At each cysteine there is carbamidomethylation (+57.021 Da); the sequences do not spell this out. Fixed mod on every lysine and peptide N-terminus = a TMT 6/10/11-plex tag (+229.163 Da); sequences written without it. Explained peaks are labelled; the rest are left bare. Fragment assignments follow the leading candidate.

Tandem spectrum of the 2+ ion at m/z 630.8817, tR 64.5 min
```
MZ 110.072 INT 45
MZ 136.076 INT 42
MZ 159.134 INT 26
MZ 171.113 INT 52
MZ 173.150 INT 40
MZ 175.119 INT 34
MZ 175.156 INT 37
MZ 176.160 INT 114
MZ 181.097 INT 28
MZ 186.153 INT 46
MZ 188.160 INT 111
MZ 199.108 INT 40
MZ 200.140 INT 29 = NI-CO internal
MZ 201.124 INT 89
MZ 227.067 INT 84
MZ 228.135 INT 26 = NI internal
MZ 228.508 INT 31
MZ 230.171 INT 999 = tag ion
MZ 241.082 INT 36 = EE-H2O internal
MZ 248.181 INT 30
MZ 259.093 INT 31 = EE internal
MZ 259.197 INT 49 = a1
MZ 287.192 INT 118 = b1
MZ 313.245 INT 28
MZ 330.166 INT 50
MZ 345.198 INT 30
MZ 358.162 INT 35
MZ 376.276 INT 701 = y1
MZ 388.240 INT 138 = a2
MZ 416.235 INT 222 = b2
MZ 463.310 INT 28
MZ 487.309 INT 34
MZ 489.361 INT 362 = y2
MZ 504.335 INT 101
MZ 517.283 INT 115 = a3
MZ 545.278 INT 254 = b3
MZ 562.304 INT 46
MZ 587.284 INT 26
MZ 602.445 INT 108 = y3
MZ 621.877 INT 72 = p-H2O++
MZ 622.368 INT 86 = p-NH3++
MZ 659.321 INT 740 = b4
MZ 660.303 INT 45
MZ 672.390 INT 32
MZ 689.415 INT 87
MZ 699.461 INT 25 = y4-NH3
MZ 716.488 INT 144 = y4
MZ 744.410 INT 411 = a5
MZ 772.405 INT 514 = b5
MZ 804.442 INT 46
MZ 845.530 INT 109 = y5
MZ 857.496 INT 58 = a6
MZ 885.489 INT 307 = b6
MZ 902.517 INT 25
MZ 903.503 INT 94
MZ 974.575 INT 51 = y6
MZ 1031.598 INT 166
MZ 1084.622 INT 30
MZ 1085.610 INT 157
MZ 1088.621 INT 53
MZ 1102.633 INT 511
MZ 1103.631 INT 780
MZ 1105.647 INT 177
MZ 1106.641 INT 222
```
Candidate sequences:
- GEENIIK	0.90
- GEENLIK	0.05
Leucine and isoleucine cannot be told apart here.
Theoretical neutral mass: 1259.7491 Da
Matched intensity: 61%
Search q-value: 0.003
Neutral mass: 1259.749 Da
Residues the ladder does not order: none

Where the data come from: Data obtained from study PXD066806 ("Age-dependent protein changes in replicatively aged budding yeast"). Sample from Saccharomyces cerevisiae. Experimental condition: strain: BY4743 (diploid); material: isolated nuclei. Proteins were proteolysed with trypsin. Run on Q Exactive.